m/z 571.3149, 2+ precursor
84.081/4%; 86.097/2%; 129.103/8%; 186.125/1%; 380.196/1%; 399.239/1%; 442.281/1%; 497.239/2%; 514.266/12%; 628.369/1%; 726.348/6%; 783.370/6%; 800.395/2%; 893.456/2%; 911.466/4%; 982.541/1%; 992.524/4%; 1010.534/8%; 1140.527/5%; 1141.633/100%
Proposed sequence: RLEDPDGKVL
Match probability: 0.99
Error: +1.2 ppm; Bond coverage: 6 of 9; Protein match: Transmembrane emp24 domain-containing protein 7 (TMED7, Q9Y3B3); Position in protein: 76-85; Species: Homo sapiens
Annotation: 1141.633 precursor | 514.266 b_4 | 1010.534 b_9 | 726.348 b_6 | 783.370 b_7 | 911.466 b_8 | 992.524 b_9-H2O | 84.081 immonium K-NH3 | 86.097 immonium L/I | 893.456 b_8-H2O | 497.239 b_4-NH3 | 628.369 y_6 | 399.239 b_3 | 982.541 a_9

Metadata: The sample is from Homo sapiens. No protease was added before measurement. What were the spectra measured on? Orbitrap Fusion.